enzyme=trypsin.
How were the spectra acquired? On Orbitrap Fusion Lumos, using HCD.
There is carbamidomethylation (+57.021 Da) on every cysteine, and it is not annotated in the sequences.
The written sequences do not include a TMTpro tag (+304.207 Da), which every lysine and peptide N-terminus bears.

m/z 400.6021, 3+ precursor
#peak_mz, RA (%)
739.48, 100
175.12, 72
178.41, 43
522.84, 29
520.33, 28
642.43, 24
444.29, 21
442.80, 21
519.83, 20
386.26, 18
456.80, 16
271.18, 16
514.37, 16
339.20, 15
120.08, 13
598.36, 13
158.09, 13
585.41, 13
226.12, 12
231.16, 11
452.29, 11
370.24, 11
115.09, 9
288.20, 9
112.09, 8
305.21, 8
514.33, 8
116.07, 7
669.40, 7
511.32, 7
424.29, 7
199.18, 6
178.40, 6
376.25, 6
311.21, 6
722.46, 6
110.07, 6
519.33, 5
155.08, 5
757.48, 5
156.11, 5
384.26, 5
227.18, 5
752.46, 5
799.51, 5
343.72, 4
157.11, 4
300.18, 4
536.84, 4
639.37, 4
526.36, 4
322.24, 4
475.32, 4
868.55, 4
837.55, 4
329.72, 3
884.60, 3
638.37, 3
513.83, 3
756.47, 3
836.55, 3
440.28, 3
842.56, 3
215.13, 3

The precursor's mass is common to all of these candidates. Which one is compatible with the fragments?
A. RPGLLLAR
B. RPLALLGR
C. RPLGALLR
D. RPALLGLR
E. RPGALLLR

Choice E, RPGALLLR. Count the b and y ions that match: 6 for A, 5 for B, 8 for C, 7 for D and 11 for E.

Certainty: secure, 99%
Annotation:
m/z 175.12: y1
m/z 288.20: y2
m/z 514.37: y4
m/z 585.41: y5
m/z 642.43: y6
m/z 739.48: y7
m/z 370.24: y7++
m/z 231.16: b1++
m/z 343.72: b4++
m/z 799.51: b5
m/z 456.80: b6++
m/z 157.11: y1-H2O
m/z 158.09: y1-NH3
m/z 271.18: y2-NH3
m/z 384.26: y3-NH3
m/z 722.46: y7-NH3
m/z 598.36: b3-NH3
m/z 669.40: b4-NH3
m/z 155.08: int PG
m/z 199.18: int LL-CO
m/z 226.12: int PGA
m/z 227.18: int LL
m/z 339.20: int PGAL
m/z 452.29: int PGALL
m/z 112.09: R-NH3 immonium
m/z 305.21: intact tag